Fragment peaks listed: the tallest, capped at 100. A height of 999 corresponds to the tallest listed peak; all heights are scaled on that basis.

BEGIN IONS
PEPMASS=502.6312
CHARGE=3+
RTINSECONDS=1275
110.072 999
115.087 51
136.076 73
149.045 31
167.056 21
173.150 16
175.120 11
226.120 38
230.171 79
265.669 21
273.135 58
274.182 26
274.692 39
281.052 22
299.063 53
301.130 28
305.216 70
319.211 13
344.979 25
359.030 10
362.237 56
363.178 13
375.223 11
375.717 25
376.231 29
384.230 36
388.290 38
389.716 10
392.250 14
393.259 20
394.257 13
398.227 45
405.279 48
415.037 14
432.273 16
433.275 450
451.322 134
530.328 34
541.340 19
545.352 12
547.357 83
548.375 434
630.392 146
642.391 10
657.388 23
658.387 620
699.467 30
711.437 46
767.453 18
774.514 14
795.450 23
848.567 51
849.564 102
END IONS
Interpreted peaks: y_1 +K[TMTpro] = 451.322 | y_2 +P = 548.375 | y_2++ = 274.692 | y_3 +Y = 711.437 | b_1 +[TMTpro]-G = 362.237 | b_2 +A = 433.275 | b_3 +P = 530.328 | b_4 +Q = 658.387 | b_5 +H = 795.450 | b_5++ = 398.227 | b_5-NH3++ = 389.716 | a_2 = 405.279 | a_4 = 630.392 | a_5 = 767.453 | int PQ = 226.120 | int HY-CO = 273.135 | int HY = 301.130 | int PQH = 363.178 | imm(H) = 110.072 | imm(Y) = 136.076 | cleaved tag = 305.216
Ranked matches:
  [TMTpro]-GAPQHYPK[TMTpro] | secure
PTMs: a TMTpro tag on the N-terminus and a TMTpro tag on K8 | Error: +4.7 ppm | Matched intensity: 78% | Backbone bonds with an ion: 7 of 7 | Source protein: Eukaryotic translation initiation factor 4 gamma 2 (Eif4g2, Q62448) | Position in protein: 24-31 | Observed mass: 1504.872 Da | Order not shown by the fragments: none

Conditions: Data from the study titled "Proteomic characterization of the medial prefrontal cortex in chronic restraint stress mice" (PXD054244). The sample under study is from Mus musculus. Proteolysis was carried out with trypsin. For these measurements the instrument was Orbitrap Fusion Lumos.